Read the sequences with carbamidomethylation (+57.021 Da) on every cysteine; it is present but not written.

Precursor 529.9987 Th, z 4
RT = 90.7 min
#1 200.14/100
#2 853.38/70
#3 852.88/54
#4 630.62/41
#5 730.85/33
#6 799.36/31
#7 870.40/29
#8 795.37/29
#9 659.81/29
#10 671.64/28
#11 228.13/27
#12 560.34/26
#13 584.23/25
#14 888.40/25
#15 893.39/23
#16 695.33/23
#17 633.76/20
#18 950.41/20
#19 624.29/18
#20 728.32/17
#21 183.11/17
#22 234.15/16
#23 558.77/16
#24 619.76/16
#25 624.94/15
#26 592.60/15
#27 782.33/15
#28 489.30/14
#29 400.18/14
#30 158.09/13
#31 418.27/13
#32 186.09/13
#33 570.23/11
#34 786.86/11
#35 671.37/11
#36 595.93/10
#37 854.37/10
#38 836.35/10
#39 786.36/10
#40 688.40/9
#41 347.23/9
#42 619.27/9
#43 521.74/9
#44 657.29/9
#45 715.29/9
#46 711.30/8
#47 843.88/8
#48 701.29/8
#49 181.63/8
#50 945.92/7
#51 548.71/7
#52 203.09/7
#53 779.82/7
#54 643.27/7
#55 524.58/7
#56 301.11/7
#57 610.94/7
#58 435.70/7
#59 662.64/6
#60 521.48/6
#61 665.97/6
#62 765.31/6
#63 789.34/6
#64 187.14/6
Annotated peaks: no assignments
Top candidate: no peptide assigned
Precursor neutral mass: 2115.966 Da

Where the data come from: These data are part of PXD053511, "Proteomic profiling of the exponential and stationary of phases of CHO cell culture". organism=Cricetulus griseus. Conditions of this sample: strain: CHO-K1GS (non-antibody producing); material: cell pellet; medium: CD FortiCHO with 4 mM L-glutamine; treatment: cycloheximide before harvest; dose: 100 µg/ml for 5 min; time: 96 h (exponential phase). Proteolysis: trypsin. Peptides were fragmented with HCD and the spectra were recorded on Orbitrap Eclipse.